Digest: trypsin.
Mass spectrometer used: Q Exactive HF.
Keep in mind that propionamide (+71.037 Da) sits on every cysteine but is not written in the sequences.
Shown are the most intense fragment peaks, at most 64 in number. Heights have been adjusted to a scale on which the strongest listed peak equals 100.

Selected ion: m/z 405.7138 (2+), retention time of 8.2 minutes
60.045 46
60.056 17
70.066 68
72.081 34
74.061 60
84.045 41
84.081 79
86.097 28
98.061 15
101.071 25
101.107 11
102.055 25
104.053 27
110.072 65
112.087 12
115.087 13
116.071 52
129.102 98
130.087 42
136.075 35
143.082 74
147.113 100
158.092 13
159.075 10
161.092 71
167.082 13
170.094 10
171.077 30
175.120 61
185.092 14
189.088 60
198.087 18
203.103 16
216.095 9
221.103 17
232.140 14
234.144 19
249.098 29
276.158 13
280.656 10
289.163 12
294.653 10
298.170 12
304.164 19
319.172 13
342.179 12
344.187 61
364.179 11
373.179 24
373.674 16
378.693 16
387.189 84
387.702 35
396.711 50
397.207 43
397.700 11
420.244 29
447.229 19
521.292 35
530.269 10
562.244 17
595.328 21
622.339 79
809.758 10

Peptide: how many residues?
8 amino acid residues.

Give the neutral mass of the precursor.
(m/z − 1.00728) × 2 = 809.413 Da.

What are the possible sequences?
STTTSSVK (prob. 0.95)

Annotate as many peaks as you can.
147.113 (y1), 420.244 (y4), 521.292 (y5), 622.339 (y6), 189.088 (b2), 129.102 (y1-H2O), 130.087 (y1-NH3), 171.077 (b2-H2O), 60.045 (a1), 161.092 (a2), 396.711 (p-H2O^2), 72.081 (Imm-V), 74.061 (Imm-T), 84.081 (Imm-K-NH3), 101.107 (Imm-K)